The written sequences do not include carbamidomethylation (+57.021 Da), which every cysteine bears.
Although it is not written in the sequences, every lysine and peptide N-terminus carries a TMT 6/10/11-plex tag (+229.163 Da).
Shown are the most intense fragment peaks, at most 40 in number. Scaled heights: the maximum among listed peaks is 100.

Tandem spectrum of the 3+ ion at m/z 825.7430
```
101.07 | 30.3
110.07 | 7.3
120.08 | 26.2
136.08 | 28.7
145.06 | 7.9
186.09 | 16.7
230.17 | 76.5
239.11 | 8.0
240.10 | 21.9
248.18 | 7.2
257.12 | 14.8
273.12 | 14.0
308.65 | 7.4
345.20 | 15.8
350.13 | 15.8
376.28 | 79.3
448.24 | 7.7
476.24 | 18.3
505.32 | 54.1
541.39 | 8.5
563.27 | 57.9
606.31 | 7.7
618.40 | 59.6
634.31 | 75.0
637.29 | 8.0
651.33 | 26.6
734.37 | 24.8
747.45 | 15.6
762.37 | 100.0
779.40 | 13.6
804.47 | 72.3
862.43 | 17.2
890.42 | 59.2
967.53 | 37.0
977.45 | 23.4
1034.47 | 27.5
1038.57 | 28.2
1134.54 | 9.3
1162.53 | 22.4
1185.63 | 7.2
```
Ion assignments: imm Q = 101.07, imm F = 120.08, imm Y = 136.08, internal-SG = 145.06, internal-GQ = 186.09, cleaved tag = 230.17, internal-QQ = 257.12, internal-QSG = 273.12, b(1) = 345.20, internal-YGE = 350.13, y(1) = 376.28, a(2) = 448.24, b(2) = 476.24, y(2) = 505.32, b(3) = 563.27, a(4) = 606.31, y(3) = 618.40, b(4) = 634.31, a(5) = 734.37, y(4) = 747.45, b(5) = 762.37, y(5) = 804.47, a(6) = 862.43, b(6) = 890.42, y(6) = 967.53, b(7) = 977.45, b(8) = 1034.47, y(7) = 1038.57, a(9) = 1134.54, b(9) = 1162.53, y(8) = 1185.63
Top candidate: DMSAQQSGQQFAYGELEK - 99%
Mods: only the fixed ones; Mass error: -3.3 ppm; Intensity explained: 91%; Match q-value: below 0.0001; Measured neutral mass: 2474.207 Da; Residues whose order the peaks leave open: none

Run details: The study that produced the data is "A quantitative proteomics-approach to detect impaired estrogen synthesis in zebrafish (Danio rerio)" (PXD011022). Derived from Danio rerio. Conditions of this sample: material: testis; time: 21 days exposure. Protein digestion was performed with trypsin. Instrument: Q Exactive.